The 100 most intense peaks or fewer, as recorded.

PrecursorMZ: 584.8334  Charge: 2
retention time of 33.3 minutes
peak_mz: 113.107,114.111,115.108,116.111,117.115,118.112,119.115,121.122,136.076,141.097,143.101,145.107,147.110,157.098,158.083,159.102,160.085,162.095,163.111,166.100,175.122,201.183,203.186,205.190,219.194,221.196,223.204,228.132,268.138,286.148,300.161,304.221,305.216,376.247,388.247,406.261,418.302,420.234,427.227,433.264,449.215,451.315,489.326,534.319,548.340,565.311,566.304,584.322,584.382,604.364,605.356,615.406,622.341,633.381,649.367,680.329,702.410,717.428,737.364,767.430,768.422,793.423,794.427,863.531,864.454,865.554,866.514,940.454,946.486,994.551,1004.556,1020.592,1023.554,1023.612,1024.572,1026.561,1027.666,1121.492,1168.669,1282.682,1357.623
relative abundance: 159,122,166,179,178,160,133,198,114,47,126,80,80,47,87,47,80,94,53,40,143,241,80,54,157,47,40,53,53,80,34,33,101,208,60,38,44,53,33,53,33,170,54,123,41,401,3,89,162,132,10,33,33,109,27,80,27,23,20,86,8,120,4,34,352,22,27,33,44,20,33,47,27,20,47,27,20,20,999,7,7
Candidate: (+304.21)-AIDYVQR
Probability: 99%
Modifications: an iTRAQ 8-plex tag on the N-terminus; Monoisotopic mass: 1167.6555 Da; Precursor error: -2.8 ppm; Intensity explained: 52%; Bond coverage: 5 of 6; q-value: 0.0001; Source protein: Tetraspanin-3 (TSPAN3, O60637); Protein's organism: Homo sapiens
Annotated peaks:
  175.12 y1
  565.31 y4
  680.33 y5
  793.42 y6
  376.25 b1
  489.33 b2
  604.36 b3
  767.43 b4
  994.55 b6
  286.15 y2-NH3
  1168.67 prec
  136.08 immonium Y
  305.22 tag ion
  113.11 tag reporter
  114.11 tag reporter
  115.11 tag reporter
  116.11 tag reporter
  117.12 tag reporter
  118.11 tag reporter
  119.12 tag reporter
  121.12 tag reporter
  794.43 y6 iso1

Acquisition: The sample is from Homo sapiens. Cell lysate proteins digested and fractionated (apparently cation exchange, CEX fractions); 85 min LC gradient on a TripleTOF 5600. Conditions of this sample: strain: Calu-3; material: cells. The enzyme used for digestion was trypsin. These spectra were measured on TripleTOF 5600.